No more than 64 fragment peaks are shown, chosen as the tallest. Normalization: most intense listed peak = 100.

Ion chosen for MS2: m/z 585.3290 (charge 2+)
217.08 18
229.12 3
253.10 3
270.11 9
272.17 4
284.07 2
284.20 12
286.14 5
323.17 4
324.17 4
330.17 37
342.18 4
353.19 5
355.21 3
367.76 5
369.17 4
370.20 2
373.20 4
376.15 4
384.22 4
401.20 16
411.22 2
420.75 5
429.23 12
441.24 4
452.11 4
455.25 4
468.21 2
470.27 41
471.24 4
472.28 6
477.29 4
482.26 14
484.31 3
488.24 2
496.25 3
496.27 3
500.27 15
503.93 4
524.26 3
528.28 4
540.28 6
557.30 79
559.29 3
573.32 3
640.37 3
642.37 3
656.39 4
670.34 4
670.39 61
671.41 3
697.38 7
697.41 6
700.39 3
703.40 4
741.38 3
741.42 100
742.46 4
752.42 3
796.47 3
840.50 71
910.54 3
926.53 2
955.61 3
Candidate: SEIVALSPTPR (prob. 0.99)
Chemical formula: C51H88N14O17
Error: -1.5 ppm
Bonds covered: 7 of 10
Taxon: Caulobacter vibrioides
Neutral mass: 1168.643 Da
Identified fragments: {"741.42": "y7", "557.30": "y5", "840.50": "y8", "670.39": "y6", "470.27": "y4", "330.17": "b3", "217.08": "b2", "500.27": "b5", "482.26": "b5-H2O", "429.23": "b4", "284.20": "int(IVA)", "540.28": "y5-NH3", "286.14": "int(SPT)", "420.75": "y8++", "272.17": "y2", "477.29": "y9++", "355.21": "y3-H2O", "700.39": "b7", "411.22": "b4-H2O"}

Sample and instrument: Derived from Caulobacter vibrioides NA1000. Sample conditions: strain: NA1000; material: whole cells. Cleavage enzyme: trypsin. MS/MS acquired on timsTOF Pro.